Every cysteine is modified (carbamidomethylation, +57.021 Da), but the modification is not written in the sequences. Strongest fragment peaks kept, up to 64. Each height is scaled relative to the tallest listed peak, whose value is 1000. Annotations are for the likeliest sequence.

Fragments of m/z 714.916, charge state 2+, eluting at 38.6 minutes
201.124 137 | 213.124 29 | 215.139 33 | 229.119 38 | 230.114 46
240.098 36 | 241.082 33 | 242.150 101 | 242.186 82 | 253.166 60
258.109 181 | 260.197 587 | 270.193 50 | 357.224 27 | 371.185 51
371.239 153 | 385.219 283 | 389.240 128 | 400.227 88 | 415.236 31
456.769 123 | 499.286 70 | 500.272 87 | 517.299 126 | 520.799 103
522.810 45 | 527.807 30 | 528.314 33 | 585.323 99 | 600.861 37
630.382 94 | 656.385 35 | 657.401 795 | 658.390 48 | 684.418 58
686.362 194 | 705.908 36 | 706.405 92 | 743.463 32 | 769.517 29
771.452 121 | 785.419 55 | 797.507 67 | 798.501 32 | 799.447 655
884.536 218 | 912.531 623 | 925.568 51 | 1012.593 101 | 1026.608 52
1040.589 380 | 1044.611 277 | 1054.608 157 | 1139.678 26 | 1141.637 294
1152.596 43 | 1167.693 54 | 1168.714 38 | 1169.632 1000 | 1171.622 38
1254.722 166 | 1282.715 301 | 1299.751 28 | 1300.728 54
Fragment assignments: 201.124 -> a2, 229.119 -> b2, 230.114 -> QE-CO internal, 240.098 -> QE-H2O internal, 242.150 -> IQ internal, 242.186 -> y2-H2O, 258.109 -> QE internal, 260.197 -> y2, 270.193 -> LR internal, 357.224 -> a3, 385.219 -> b3, 389.240 -> y3, 400.227 -> b7^2, 415.236 -> PGFI internal, 456.769 -> b8^2, 499.286 -> y4-H2O, 500.272 -> y4-NH3, 517.299 -> y4, 520.799 -> b9^2, 522.810 -> y9^2, 585.323 -> b10^2, 600.861 -> y10^2, 630.382 -> y5, 657.401 -> y11^2, 686.362 -> b6, 705.908 -> parent-H2O^2, 706.405 -> parent-NH3^2, 743.463 -> y6, 771.452 -> a7, 799.447 -> b7, 884.536 -> a8, 912.531 -> b8, 1012.593 -> a9, 1026.608 -> y9-H2O, 1040.589 -> b9, 1044.611 -> y9, 1141.637 -> a10, 1152.596 -> b10-NH3, 1169.632 -> b10, 1254.722 -> a11, 1282.715 -> b11
Likeliest peptide: DLRPGFIIQELK, 0.99
Mods: none
Molecular formula: C66H109N17O18
Explained intensity: 87%
Bond coverage: 9 of 11

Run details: Recorded for this sample: organism: Plasmodium falciparum; strain: NF54; extract: streptavidin pull-down of biotinylated proteins; method: nanoLC-MS/MS Orbitrap Exploris 480 DDA positive mode. Proteins were proteolysed with trypsin. The fragments were produced by HCD.